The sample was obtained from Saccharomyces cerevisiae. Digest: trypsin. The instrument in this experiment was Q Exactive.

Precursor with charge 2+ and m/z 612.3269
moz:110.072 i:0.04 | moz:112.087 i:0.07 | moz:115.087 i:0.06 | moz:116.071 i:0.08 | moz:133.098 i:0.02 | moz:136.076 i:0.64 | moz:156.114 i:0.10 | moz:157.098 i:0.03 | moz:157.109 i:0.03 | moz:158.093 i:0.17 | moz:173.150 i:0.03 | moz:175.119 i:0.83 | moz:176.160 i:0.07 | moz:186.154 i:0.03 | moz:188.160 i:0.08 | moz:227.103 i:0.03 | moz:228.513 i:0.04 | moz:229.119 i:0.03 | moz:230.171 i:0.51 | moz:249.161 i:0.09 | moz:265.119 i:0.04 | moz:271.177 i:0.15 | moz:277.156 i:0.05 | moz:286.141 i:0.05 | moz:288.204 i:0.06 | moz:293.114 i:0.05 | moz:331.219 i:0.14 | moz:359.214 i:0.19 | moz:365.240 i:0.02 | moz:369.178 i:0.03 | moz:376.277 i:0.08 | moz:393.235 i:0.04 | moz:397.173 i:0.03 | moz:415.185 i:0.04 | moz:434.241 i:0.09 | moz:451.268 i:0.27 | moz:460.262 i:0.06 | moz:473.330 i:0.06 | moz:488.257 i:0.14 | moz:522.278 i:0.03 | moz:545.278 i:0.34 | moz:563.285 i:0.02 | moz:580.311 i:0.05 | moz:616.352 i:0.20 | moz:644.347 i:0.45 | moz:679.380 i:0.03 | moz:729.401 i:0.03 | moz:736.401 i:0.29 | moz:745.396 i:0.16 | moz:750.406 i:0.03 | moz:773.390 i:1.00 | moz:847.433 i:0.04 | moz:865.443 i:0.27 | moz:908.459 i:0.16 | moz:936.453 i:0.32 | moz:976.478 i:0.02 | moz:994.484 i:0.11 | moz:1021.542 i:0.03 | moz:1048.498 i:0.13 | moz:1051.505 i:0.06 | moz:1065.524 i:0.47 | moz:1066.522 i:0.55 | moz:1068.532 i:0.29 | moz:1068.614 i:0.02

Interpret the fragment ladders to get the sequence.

Precursor at m/z 612.3269 and 2+, hence neutral mass 1222.639 Da.

Beginning at water plus a proton (19.018), read the y ions from the C-terminus:
y1 175.119: +156.101 = R
y2 288.204: +113.085 = L/I
y3 451.268: +163.064 = Y
y4 580.311: +129.043 = E
y5 679.380: +99.069 = V
y6 736.401: +57.021 = G
y7 865.443: +129.042 = E
From the end of the y ladder to the whole peptide (MH+): 358.20 = E with the terminal +229.16

Here is the b series, read from the N-terminus and starting from a proton (1.007):
b1 359.214: +358.207 = E with the terminal +229.16
b2 488.257: +129.043 = E
b3 545.278: +57.021 = G
b4 644.347: +99.069 = V
b5 773.390: +129.043 = E
b6 936.453: +163.063 = Y
Between the last b ion and the whole peptide (MH+ - H2O): 269.18 = a gap that fits L/I + R (order open)

The matched peptide reads (+229.16)-EEGVEYLR and has a calculated mass of 1222.640 Da. Telling L from I takes more than these masses.

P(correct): 99%
Labelled peaks: 112.087 = imm R-NH3 | 136.076 = imm Y | 157.098 = internal GV | 157.109 = y1-H2O | 158.093 = y1-NH3 | 175.119 = y1 | 229.119 = internal VE | 230.171 = intact tag | 249.161 = internal YL-CO | 265.119 = internal EY-CO | 271.177 = y2-NH3 | 277.156 = internal YL | 286.141 = internal EGV | 288.204 = y2 | 293.114 = internal EY | 331.219 = a1 | 359.214 = b1 | 415.185 = internal EGVE | 434.241 = y3-NH3 | 451.268 = y3 | 460.262 = a2 | 488.257 = b2 | 545.278 = b3 | 563.285 = y4-NH3 | 580.311 = y4 | 616.352 = a4 | 644.347 = b4 | 679.380 = y5 | 736.401 = y6 | 745.396 = a5 | 773.390 = b5 | 847.433 = y7-H2O | 865.443 = y7 | 908.459 = a6 | 936.453 = b6